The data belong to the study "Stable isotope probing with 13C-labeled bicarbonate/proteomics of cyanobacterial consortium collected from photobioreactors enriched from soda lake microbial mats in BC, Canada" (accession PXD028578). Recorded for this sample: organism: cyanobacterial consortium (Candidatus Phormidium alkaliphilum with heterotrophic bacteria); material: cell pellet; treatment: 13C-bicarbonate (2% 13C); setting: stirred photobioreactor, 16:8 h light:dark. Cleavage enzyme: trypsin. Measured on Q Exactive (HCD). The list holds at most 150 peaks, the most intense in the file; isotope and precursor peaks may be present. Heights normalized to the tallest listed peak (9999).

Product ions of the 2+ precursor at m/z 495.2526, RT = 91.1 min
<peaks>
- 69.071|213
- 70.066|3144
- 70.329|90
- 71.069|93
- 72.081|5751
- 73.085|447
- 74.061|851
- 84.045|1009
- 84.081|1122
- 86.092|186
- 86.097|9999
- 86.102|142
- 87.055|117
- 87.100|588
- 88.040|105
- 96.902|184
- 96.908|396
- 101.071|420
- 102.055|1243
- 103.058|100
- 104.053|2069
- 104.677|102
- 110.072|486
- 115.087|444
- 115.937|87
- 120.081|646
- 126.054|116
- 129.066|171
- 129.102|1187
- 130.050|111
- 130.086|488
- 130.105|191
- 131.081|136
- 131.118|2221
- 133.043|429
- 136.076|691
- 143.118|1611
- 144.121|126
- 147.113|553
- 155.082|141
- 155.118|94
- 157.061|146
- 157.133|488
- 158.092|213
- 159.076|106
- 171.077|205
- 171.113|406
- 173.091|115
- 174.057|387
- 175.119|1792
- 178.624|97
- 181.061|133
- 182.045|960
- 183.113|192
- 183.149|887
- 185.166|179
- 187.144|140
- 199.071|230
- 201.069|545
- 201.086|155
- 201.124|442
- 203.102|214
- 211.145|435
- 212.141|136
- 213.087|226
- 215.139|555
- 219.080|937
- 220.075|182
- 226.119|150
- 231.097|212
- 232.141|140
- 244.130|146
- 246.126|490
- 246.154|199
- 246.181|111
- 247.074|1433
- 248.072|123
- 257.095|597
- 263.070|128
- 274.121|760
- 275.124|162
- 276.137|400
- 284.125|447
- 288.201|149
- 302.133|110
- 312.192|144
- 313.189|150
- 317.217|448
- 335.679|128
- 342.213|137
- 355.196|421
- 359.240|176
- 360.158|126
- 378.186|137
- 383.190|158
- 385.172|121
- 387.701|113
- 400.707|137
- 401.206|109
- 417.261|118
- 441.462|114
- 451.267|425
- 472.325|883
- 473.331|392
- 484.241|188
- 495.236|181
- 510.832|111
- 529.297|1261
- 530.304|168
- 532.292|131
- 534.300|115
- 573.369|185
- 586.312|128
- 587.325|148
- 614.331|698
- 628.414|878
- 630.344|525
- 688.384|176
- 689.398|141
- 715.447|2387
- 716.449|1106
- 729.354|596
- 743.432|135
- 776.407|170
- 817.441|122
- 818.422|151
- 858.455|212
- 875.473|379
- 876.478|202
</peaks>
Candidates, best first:
1) MDITPDAVK (prob. 99%)
Elemental formula: C42H72N10O15S
Theoretical neutral mass: 988.4899 Da
Intensity explained: 52%
Cleavages seen: 7 of 8
Observed mass: 988.491 Da
Order not shown by the fragments: P5-D6
Fragment annotation: {"70.066": "immonium P", "71.069": "immonium P iso1", "72.081": "immonium V", "73.085": "immonium V iso1", "74.061": "immonium T", "84.081": "immonium K-NH3", "86.097": "immonium L/I", "87.100": "immonium L/I iso1", "88.040": "immonium D", "104.053": "immonium M", "129.102": "y1-H2O", "130.086": "y1-NH3", "130.105": "y1-H2O iso1", "143.118": "int AV-CO", "144.121": "int AV-CO iso1", "147.113": "y1", "171.113": "int AV", "187.144": "int IT-CO", "213.087": "int PD", "215.139": "int IT", "219.080": "a2", "246.181": "y2", "247.074": "b2", "284.125": "int PDA", "312.192": "int ITP", "317.217": "y3", "360.158": "b3", "383.190": "int PDAV", "385.172": "int TPDA", "529.297": "y5", "530.304": "y5 iso1", "630.344": "y6", "743.432": "y7", "858.455": "y8"}
Probably mixed in: IC[Carbamidomethyl]SGVILAR (2+), giving y1 175.119, y2 246.154, b2 274.121, y3 359.240, y4 472.325, y6 628.414, y7 715.447, y8 875.473